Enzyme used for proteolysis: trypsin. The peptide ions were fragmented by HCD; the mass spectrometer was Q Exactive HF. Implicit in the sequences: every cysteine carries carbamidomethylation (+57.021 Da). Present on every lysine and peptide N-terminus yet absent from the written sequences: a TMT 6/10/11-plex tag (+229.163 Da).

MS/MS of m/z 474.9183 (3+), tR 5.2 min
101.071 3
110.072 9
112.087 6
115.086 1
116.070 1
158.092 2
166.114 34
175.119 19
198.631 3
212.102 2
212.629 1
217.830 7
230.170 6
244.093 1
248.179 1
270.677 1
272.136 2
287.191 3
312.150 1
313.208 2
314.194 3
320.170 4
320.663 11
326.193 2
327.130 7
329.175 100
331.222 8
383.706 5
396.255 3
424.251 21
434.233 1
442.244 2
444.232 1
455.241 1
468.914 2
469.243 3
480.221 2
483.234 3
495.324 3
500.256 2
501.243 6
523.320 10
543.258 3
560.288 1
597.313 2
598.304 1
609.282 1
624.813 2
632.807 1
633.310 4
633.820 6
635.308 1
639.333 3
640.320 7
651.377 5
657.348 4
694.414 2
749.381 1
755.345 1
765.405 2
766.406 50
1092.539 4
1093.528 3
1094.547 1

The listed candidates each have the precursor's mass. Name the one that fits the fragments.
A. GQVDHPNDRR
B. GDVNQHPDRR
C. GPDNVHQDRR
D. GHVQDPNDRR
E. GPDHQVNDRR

Option D.

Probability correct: 99%
Fragment ions:
ion	m/z
y1	175.119
y2	331.222
y2^2+	166.114
y4	560.288
y5	657.348
y5^2+	329.175
y8^2+	500.256
b1	287.191
b2	424.251
b2^2+	212.629
b3	523.320
b4	651.377
b4^2+	326.193
b5	766.406
b5^2+	383.706
b8	1092.539
b9^2+	624.813
y1-NH3	158.092
y2-H2O	313.208
y2-NH3	314.194
y4-NH3	543.258
y4-NH3^2+	272.136
y5-H2O	639.333
y5-NH3	640.320
y5-H2O^2+	320.170
y5-NH3^2+	320.663
y6-NH3	755.345
b5-NH3	749.381
a2	396.255
a3	495.324
prec-H2O^3+	468.914
prec-NH3^3+	469.243
internal PN	212.102
internal QD	244.093
internal DPN	327.130
internal HVQD	480.221
internal PNDR	483.234
imm(Q)	101.071
imm(H)	110.072
imm(R-NH3)	112.087
intact tag	230.170